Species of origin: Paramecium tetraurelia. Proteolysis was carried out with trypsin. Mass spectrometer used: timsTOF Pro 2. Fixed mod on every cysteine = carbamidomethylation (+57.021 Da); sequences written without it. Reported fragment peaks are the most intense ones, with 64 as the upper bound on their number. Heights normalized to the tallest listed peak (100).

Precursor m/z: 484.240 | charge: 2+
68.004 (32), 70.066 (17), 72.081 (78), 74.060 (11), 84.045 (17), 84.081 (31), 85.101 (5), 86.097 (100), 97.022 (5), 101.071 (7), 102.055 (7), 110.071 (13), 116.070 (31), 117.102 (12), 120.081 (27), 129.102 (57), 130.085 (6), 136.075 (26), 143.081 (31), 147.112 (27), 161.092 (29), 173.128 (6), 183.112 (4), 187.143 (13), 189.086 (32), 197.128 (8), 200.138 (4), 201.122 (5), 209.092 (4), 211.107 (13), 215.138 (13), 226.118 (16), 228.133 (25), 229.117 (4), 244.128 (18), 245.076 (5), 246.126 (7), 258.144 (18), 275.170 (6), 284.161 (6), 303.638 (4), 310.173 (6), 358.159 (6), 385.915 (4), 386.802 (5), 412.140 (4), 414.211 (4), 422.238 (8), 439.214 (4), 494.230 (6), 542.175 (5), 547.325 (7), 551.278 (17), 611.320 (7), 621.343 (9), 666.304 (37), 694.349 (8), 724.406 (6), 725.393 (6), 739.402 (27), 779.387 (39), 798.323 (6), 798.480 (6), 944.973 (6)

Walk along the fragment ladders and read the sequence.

The precursor sits at m/z 484.240 with charge 2+, so the neutral mass is 966.465 Da.

y ladder from the C-terminus, baseline water + proton = 19.018:
y1 147.112: +128.094 = K
y2 275.170: +128.058 = Q
y3 422.238: +147.068 = F
y4 551.278: +129.040 = E
y5 666.304: +115.026 = D
y6 779.387: +113.083 = L/I
Last y ion to whole peptide (MH+): 188.09 = perhaps S + T (order unknown)

Result: <gap 188.09>LDEFQK, incomplete where a mass is shown. Read L as L or I.

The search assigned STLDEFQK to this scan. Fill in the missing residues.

188.09 = ST (calculated 188.080)
Peptide mass: 966.466 Da (calculated).

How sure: very high, 99%
Explained peaks:
74.060  imm T
84.045  imm E-H2O
84.081  imm K-NH3
86.097  imm L/I
101.071  imm Q
102.055  imm E
120.081  imm F
129.102  y1-H2O
130.085  y1-NH3
147.112  y1
161.092  a2
189.086  b2
258.144  y2-NH3
275.170  y2
284.161  b3-H2O
358.159  internal LDE
422.238  y3
551.278  y4
666.304  y5
779.387  y6